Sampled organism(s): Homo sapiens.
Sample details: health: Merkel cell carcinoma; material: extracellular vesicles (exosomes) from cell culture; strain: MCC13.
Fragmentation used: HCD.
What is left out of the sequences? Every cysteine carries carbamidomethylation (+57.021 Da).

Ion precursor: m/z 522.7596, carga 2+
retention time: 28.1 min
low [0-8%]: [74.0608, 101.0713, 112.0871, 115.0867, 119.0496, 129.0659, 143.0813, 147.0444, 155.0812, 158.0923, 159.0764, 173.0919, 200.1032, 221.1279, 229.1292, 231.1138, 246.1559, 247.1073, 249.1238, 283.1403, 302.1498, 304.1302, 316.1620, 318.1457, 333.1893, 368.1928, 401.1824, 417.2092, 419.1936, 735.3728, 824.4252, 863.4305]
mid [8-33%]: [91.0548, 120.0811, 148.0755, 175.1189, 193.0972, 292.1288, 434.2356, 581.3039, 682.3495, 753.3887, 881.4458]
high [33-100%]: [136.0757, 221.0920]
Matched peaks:
m/z 74.0608: imm. T
m/z 101.0713: int GA-CO
m/z 112.0871: imm. R-NH3
m/z 115.0867: int AA-CO
m/z 120.0811: imm. F
m/z 129.0659: int GA
m/z 136.0757: imm. Y
m/z 143.0813: int AA
m/z 155.0812: int AT-H2O
m/z 159.0764: y2-H2O
m/z 173.0919: int AT
m/z 193.0972: a2
m/z 200.1032: int GAA
m/z 221.0920: b2
m/z 221.1279: int TF-CO
m/z 231.1138: int TF-H2O
m/z 249.1238: int TF
m/z 292.1288: b3
m/z 316.1620: y3-NH3
m/z 333.1893: y3
m/z 368.1928: y7-H2O^2+
m/z 417.2092: y4-NH3
m/z 434.2356: y4
m/z 581.3039: y5
m/z 682.3495: y6
m/z 735.3728: y7-H2O
m/z 753.3887: y7
m/z 824.4252: y8
m/z 863.4305: y9-H2O
m/z 881.4458: y9
Call: YGAATFTRTG
Confidence: 0.99
Alternative assignments: none close
Formula: C46H69N13O15
Calculated monoisotopic mass: 1043.5036 Da
Error: +1.0 ppm
Intensity explained: 84%
Cleavages seen: 7 of 9